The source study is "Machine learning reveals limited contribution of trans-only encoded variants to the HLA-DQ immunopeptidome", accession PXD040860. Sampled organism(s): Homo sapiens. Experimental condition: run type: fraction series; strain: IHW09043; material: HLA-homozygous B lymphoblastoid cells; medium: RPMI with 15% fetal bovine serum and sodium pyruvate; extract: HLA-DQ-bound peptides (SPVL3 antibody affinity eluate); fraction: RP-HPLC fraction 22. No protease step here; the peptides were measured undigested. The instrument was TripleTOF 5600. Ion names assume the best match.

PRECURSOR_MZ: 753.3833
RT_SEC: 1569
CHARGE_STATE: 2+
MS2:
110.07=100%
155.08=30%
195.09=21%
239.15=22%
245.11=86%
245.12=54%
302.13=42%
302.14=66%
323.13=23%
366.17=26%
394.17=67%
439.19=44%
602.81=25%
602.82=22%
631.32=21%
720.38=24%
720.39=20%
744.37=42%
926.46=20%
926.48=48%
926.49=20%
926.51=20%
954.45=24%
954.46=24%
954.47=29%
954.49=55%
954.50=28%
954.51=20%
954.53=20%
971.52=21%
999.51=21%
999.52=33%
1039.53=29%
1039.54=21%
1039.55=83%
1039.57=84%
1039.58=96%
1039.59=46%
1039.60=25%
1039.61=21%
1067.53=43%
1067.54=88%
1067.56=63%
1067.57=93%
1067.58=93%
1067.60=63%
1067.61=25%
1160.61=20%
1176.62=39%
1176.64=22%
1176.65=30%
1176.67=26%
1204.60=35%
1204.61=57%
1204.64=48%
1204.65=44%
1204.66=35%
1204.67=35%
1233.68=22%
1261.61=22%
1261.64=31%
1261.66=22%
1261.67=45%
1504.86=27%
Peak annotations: 245.11 = y2 +PE | 302.14 = y3 +G | 439.19 = y4 +H | 999.51 = y9 | 323.13 = b4 | 394.17 = b5 +A | 720.38 = b8 +LGR | 954.47 = b10 +SF | 1067.57 = b11 +L | 1204.61 = b12 +H | 602.81 = b12++ | 1261.64 = b13 +G | 631.32 = b13++ | 926.48 = a10 | 1039.57 = a11 | 1176.62 = a12 | 744.37 = precursor-H2O++ | 110.07 = immonium H
Proposed sequence: (pyro)-QGGPALGRSFLHGPE
Est. probability: 99%
Other contenders: -
Modifications: cyclisation to pyroglutamate on the N-terminus; Molecular formula: C67H100N20O20; Theoretical neutral mass: 1504.7423 Da; Precursor mass error: +6.5 ppm; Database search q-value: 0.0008; From protein: CD70 antigen (CD70, P32970); Protein's organism: Homo sapiens; Measured neutral mass: 1504.752 Da; Residues the ladder does not order: Q1-P4, G7-R8, S9-F10, P14-E15